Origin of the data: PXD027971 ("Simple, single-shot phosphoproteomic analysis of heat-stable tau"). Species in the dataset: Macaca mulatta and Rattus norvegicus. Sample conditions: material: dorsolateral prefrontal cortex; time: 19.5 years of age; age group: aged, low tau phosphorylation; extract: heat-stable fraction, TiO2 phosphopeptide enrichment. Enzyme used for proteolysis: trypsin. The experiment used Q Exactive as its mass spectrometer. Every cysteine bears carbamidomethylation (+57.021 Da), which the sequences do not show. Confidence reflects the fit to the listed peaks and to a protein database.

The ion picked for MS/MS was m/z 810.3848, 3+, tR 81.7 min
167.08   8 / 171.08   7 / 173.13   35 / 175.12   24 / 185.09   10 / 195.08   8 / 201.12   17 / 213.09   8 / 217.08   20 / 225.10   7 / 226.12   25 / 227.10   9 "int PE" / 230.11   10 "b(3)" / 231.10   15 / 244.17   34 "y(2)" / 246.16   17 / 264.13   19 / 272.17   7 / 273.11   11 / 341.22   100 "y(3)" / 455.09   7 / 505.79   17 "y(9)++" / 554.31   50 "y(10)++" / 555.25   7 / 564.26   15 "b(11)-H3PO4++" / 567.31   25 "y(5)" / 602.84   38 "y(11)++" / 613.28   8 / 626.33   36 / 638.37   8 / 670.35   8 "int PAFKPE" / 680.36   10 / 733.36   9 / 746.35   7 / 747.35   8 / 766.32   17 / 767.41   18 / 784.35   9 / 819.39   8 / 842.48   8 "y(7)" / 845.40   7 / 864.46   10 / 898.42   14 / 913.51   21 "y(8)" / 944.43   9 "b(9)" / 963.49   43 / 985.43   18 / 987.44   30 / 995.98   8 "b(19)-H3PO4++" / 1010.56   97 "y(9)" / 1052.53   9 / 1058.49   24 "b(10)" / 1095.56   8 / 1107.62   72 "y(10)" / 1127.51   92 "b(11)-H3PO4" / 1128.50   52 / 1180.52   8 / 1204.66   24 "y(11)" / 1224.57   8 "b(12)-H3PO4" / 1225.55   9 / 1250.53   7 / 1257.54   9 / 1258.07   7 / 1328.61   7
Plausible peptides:
  AASSDQLRDNS(ph)PPPAFKPEPPK (very strong)
Modifications: phosphorylation on S11 | Theoretical neutral mass: 2428.1424 Da | Mass error: -4.0 ppm | Explained intensity: 51% | Backbone bonds with an ion: 11 of 21 | Protein match: Tight junction protein 2 (TJP2, A0A1D5QPT5) | Species: Macaca mulatta | Neutral mass: 2428.133 Da | Residues whose order the peaks leave open: A1-S3, S4-D9, F16-K17, P18-E19, P21-K22